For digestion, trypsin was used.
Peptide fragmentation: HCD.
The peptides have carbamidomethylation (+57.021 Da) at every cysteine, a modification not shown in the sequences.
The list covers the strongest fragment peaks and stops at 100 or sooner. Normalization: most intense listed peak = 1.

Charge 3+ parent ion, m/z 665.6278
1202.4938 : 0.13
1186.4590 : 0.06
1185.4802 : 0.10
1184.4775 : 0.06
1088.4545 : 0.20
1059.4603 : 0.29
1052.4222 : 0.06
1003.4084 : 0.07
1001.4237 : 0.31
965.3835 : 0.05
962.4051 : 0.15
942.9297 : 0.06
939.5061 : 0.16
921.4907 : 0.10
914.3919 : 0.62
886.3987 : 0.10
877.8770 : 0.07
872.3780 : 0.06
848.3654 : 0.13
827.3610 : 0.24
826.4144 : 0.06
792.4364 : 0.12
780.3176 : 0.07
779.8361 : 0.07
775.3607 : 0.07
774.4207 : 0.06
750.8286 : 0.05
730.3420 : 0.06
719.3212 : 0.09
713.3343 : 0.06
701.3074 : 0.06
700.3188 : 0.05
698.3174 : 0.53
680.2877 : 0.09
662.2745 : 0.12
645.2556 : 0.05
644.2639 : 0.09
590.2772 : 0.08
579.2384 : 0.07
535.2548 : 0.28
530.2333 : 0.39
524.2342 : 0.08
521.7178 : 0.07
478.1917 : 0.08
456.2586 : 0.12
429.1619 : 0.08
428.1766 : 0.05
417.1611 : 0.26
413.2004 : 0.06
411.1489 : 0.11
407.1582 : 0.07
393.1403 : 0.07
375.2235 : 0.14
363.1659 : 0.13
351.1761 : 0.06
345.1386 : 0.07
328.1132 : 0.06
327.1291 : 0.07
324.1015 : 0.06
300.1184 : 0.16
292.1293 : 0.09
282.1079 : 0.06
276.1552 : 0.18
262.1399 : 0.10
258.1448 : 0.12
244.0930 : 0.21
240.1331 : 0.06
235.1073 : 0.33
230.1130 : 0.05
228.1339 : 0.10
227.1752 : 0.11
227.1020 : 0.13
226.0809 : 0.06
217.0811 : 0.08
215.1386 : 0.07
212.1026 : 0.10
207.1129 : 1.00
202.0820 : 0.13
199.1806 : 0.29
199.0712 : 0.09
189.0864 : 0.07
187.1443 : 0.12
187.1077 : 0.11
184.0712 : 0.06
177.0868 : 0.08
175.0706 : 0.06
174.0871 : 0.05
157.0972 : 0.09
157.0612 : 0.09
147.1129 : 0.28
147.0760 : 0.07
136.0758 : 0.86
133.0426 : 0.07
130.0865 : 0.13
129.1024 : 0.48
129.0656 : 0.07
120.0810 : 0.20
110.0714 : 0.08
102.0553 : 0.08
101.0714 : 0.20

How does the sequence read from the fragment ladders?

Charge 3+ and m/z 665.6278 put the neutral mass of the precursor at 1993.862 Da.

y series, C-terminal end first, starting from the mass of water plus a proton (19.018):
y1 147.1129: +128.0951 = K
y2 276.1552: +129.0423 = E
y3 375.2235: +99.0683 = V
y4 535.2548: +160.0313 = C(+57.02)
y5 698.3174: +163.0626 = Y
y6 827.3610: +129.0436 = E
y7 914.3919: +87.0309 = S
y8 1001.4237: +87.0318 = S
y9 1088.4545: +87.0308 = S
y10 1202.4938: +114.0393 = N
Going from the last y ion to the whole peptide (MH+): 792.38 = residues not identified by this step

Starting from a proton (1.007), the b series reads from the N-terminus:
b2 235.1073: +234.1000 = possibly A + Y, or F + S, or H + P (order not shown)
b3 363.1659: +128.0586 = Q
b4 478.1917: +115.0258 = D
b5 579.2384: +101.0467 = T
b6 680.2877: +101.0493 = T

Given the precursor mass, the b ion at 680.2877 and the y ion at 1202.4938 break bonds that are 113.09 apart: L/I

These singly charged ions give only part of the sequence: [234.1000 Da]QDTTLNSSSEYCVEK. Any L could be I.

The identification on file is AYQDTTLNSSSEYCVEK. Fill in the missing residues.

AY accounts for the 234.1000 gap (calc. 234.100).
Total: 1993.858 Da calculated, 1993.862 Da from the precursor.

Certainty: near certain
Marked peaks: a2+ 207.11, immonium Y 136.08, y7+ 914.39, y5+ 698.32, y1-H2O+ 129.10, b2+ 235.11, y8+ 1001.42, y1+ 147.11, y4+ 535.25, y6+ 827.36, int QD 244.09, y9+ 1088.45, immonium Q 101.07, y2+ 276.16, y3+ 375.22, b3+ 363.17, y10+ 1202.49, int NS 202.08, y1-NH3+ 130.09, y2-H2O+ 258.14, b6-H2O+ 662.27, int TL-CO 187.14, int LN 228.13, y10-NH3+ 1185.48, int YQ 292.13, int SS-H2O 157.06, b6+ 680.29, int DT-H2O 199.07, int DT 217.08, immonium E 102.06, b4+ 478.19, int YQD 407.16, b7-H2O+ 775.36, int DT-CO 189.09, int TL 215.14, b5+ 579.24, int SS-CO 147.08, immonium C(cam) 133.04, int QDT 345.14, int QDT-H2O 327.13, int SS 175.07, y10-H2O+ 1184.48, y15-NH3++ 872.38, int NS-H2O 184.07, int YC 324.10, y13-NH3++ 750.83, int NS-CO 174.09